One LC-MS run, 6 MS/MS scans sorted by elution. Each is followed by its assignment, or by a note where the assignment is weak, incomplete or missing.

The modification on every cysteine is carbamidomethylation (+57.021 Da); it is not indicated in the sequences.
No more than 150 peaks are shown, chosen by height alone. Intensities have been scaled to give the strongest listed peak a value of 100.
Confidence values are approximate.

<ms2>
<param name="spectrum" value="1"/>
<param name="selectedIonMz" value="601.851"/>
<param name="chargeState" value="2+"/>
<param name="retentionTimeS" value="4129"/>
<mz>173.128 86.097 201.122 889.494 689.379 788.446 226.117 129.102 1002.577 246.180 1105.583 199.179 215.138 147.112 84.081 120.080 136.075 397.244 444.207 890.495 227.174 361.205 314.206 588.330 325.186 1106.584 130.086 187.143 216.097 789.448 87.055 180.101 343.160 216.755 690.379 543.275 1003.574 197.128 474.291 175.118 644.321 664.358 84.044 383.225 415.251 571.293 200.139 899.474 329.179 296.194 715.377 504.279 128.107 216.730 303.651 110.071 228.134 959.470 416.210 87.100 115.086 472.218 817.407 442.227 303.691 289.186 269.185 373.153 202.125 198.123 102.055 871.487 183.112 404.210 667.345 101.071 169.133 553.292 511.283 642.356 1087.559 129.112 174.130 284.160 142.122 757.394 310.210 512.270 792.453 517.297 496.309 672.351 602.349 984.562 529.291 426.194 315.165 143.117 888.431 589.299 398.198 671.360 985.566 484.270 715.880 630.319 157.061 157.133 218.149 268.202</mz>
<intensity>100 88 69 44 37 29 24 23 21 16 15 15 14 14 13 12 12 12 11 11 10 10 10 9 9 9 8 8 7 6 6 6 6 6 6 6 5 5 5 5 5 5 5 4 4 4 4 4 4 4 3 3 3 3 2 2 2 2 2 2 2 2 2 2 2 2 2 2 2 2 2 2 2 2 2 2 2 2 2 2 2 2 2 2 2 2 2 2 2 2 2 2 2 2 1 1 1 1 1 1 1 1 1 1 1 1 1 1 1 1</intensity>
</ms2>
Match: SLLTVTNIDVK - 99%
Matched intensity: 72%
Species: Streptococcus mutans
Precursor neutral mass: 1201.687 Da
Order not shown by the fragments: S1-L2
Identified fragments:
ion	m/z
a2	173.128
imm. L/I	86.097
b2	201.122
y8	889.494
y6	689.379
y7	788.446
y1-18	129.102
y9	1002.577
y2	246.180
int. LT	215.138
y1	147.112
imm. K-17	84.081
b4-18	397.244
int. TNID	444.207
y8 M+1	890.495
y3	361.205
b3	314.206
y5	588.330
y1-17	130.086
int. LT-28	187.143
int. TN	216.097
y7 M+1	789.448
imm. N	87.055
int. NID	343.160
y6 M+1	690.379
y9 M+1	1003.574
int. LT-18	197.128
y4	474.291
b4	415.251
int. NI-28	200.139
int. TNI	329.179
b3-18	296.194
int. NI	228.134
int. TVTN	416.210
imm. L/I M+1	87.100
int. NIDV	442.227
b2 M+1	202.125
y8-18	871.487
b2-18	183.112
a2 M+1	174.130
b5-18	496.309
y6-17	672.351
y9-18	984.562
int. VTN	315.165
y9-18 M+1	985.566
Apparently also in the isolation window: LLM(ox)PQVPTDKFIDAAK, charge 3, m/z 601.66; its peaks: y2 218.149, b2 227.174, y3 289.186, y4 404.210, y5 517.297, y6 664.358, y7 792.453, y10 1105.583

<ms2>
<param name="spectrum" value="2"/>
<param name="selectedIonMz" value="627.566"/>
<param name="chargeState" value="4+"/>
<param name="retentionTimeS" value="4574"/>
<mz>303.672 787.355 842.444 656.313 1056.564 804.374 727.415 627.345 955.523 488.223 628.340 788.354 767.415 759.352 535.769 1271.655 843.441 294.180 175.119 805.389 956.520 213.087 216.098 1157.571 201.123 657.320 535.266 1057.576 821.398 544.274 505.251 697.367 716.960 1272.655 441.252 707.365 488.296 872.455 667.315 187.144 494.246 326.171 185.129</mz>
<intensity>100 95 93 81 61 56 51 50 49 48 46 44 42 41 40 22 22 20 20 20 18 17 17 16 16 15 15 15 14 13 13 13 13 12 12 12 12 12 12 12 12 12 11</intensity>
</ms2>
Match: QGYRPAMISTMNTTLDGKTFFK - 90%
Matched intensity: 61%
Species: Streptococcus mutans
Precursor neutral mass: 2506.235 Da
Order not shown by the fragments: Q1-R4, P5-M7, I8-M11, N12-T13, G17-T19, F21-K22
Identified fragments:
ion	m/z
b7-17	787.355
y7	842.444
b6-17	656.313
y9	1056.564
b7	804.374
y6	727.415
y8	955.523
b4-17	488.223
b7-17 M+1	788.354
y11	1271.655
y7 M+1	843.441
y2	294.180
y8 M+1	956.520
int. NT	216.098
int. IS	201.123
b6-17 M+1	657.320
y9 M+1	1057.576
b10-18^2	544.274
b4	505.251
y11 M+1	1272.655
y3	441.252
b12-17^2	667.315
b9-17^2	494.246

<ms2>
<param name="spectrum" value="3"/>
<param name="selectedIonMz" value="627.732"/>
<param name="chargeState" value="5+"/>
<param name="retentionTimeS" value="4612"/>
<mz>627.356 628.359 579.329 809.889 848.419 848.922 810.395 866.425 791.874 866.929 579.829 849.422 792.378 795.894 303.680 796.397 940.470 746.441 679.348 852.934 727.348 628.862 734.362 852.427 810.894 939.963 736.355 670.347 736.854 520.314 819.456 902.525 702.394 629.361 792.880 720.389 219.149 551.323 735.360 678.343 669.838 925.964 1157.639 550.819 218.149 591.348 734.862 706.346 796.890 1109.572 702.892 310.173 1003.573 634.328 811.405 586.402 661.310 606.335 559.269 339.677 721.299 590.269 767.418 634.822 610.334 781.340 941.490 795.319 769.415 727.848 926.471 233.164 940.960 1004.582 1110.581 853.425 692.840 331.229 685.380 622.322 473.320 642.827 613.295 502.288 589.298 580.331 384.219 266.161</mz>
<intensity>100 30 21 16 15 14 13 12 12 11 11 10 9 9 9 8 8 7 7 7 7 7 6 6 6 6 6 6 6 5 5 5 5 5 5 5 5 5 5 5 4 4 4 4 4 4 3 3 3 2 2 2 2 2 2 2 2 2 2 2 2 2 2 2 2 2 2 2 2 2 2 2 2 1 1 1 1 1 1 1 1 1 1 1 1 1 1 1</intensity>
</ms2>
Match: NRAGFDEGNRPIGSFLFVGPTGVGKTELAK - 90%
Matched intensity: 32%
Species: Streptococcus mutans
Precursor neutral mass: 3133.624 Da
Order not shown by the fragments: N1-D6, E7-R10, P11-G13, G22-V23, G24-E27, A29-K30
Identified fragments:
ion	m/z
y12^2	579.329
b15^2	809.889
b15^2 M+1	810.395
b16^2	866.425
b16^2 M+1	866.929
y12^2 M+1	579.829
b17^2 M+1	940.470
y7	746.441
b14-18^2	727.348
b15^2 M+2	810.894
b17^2	939.963
b14^2	736.355
b14^2 M+1	736.854
y9	902.525
y14^2	702.394
y11^2 M+1	551.323
y12	1157.639
y11^2	550.819
y2	218.149
y14^2 M+1	702.892
y10	1003.573
b6	661.310
b10^2	559.269
b14-18^2 M+1	727.848
y10 M+1	1004.582
b13^2	692.840
y3	331.229
y10^2	502.288
y12^2 M+2	580.331

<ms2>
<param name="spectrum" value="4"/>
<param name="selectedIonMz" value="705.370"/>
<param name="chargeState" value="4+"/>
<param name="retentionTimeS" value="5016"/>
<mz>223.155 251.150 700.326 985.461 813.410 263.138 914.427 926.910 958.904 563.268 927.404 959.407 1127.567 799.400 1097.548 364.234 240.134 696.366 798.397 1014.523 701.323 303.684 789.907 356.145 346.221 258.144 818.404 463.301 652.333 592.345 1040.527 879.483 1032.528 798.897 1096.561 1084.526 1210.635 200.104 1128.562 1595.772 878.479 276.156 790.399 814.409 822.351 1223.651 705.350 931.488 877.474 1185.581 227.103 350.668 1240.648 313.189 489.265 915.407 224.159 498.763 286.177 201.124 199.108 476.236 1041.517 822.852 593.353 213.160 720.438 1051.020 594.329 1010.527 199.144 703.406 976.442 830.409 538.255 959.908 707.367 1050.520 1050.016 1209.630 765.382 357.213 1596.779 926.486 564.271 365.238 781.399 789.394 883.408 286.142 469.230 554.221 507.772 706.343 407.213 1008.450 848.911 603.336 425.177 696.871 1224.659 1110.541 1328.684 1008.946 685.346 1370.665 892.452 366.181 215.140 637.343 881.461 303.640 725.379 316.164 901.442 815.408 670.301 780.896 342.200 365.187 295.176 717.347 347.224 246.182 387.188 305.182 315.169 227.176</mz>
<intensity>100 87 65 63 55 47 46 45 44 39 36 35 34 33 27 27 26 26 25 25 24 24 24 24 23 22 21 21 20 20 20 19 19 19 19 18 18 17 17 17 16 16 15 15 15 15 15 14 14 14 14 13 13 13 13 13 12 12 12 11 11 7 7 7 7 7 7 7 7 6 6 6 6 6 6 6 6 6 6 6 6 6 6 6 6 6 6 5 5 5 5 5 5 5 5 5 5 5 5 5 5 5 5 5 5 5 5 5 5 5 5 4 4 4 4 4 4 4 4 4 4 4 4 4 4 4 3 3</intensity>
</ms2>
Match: HIIVEKPAFSTPEELSNIIHSAEEK - 99%
Matched intensity: 50%
Species: Streptococcus mutans
Precursor neutral mass: 2817.451 Da
Order not shown by the fragments: H1-I2, P7-F9, P12-E13, A22-E23, E24-K25
Identified fragments:
ion	m/z
a2	223.155
b2	251.150
y6	700.326
y7	813.410
y5	563.268
y10	1127.567
b3	364.234
y14^2	798.397
y6 M+1	701.323
b14^2	789.907
int. PEE	356.145
b3-18	346.221
y2-18	258.144
b4	463.301
b5	592.345
y9	1040.527
y14^2 M+1	798.897
y10 M+1	1128.562
y14	1595.772
y2	276.156
y7 M+1	814.409
y11-17	1223.651
int. PE	227.103
y6^2	350.668
y11	1240.648
a2 M+1	224.159
int. LS	201.124
int. TP	199.108
y4	476.236
y19-17^2	1041.517
b5 M+1	593.353
int. IV	213.160
b6	720.438
y19^2 M+2	1051.020
b6-17	703.406
y19^2 M+1	1050.520
y19^2	1050.016
int. VEK	357.213
y14 M+1	1596.779
y8	926.486
y5 M+1	564.271
b3 M+1	365.238
b14-17^2	781.399
y14-18^2	789.394
int. PEEL	469.230
y7^2	407.213
y15^2	848.911
b11-18^2	603.336
int. HSAE	425.177
y11-17 M+1	1224.659
y10-17	1110.541
y12^2	685.346
y16^2	892.452
b16-17^2	881.461
b13^2	725.379
int. PAF	316.164
y7 M+2	815.408
int. PEELSN	670.301
b14-18^2	780.896
int. IVE	342.200
b3-18 M+1	347.224
y3-18	387.188
int. II	227.176
Apparently also in the isolation window: IATMKGDTITVADFYNEVK, charge 3, m/z 706.03; its peaks: y2 246.182, b3 286.177, y4 489.265, y5 652.333, y6 799.400, b8 818.404, y7 914.427, b9 931.488, y8 985.461, y9 1084.526, y10 1185.581

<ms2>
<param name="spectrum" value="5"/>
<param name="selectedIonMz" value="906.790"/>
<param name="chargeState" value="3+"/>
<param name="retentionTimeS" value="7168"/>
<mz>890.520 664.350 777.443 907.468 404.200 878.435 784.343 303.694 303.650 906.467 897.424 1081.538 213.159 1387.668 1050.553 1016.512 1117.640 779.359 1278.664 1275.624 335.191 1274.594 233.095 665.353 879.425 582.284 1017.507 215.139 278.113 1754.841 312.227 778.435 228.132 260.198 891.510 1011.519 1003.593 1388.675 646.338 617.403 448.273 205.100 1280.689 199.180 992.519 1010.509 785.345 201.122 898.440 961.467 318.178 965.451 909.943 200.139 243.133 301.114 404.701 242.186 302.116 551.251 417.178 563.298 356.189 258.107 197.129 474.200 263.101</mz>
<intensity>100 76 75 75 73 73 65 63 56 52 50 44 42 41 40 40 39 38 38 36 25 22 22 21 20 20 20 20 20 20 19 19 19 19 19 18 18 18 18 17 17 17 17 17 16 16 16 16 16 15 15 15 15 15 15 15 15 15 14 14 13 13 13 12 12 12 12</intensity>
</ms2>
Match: MTSSSEIKTPNDFYNLLLTDITSK - 90%
Matched intensity: 25%
Species: Streptococcus mutans
Precursor neutral mass: 2717.348 Da
Order not shown by the fragments: M1-T2, S3-T9, P10-F13, T22-K24
Identified fragments:
ion	m/z
y8	890.520
y6	664.350
y7	777.443
y10	1117.640
y3	335.191
b2	233.095
y6 M+1	665.353
y9	1003.593
y6-18	646.338
y4	448.273
a2	205.100
y11	1280.689
b9	965.451
y5	563.298

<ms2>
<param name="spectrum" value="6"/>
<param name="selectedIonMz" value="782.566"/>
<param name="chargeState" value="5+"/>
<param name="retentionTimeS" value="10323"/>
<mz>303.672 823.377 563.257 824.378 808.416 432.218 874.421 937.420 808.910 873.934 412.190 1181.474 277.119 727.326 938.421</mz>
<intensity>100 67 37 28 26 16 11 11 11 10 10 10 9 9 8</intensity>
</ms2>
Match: TKEVNAESALKEVTDMFVTLFENMEDNPYMQER - 60%
Precursor neutral mass: 3907.794 Da
Identified fragments:
ion	m/z
y6	823.377
y4	563.257
y6 M+1	824.378
b15^2	808.416
y3	432.218
y7	937.420
b15^2 M+1	808.910
b16^2	873.934
y6^2	412.190
y9	1181.474
int. FE	277.119
y7 M+1	938.421

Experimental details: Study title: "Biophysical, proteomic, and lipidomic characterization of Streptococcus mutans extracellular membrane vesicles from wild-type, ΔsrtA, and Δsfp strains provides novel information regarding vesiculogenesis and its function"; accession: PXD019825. The sample is from Streptococcus mutans serotype C. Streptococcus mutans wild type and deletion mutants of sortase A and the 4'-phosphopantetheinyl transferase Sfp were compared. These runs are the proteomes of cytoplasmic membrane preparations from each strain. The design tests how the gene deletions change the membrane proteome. Bligh and Dyer protein extraction, trypsin/Lys-C digestion, nanoLC on C18 with a 260 min gradient, Q Exactive HF Orbitrap, label-free, data-dependent acquisition. Protein cleavage by trypsin. Note that the instrument was Q Exactive HF.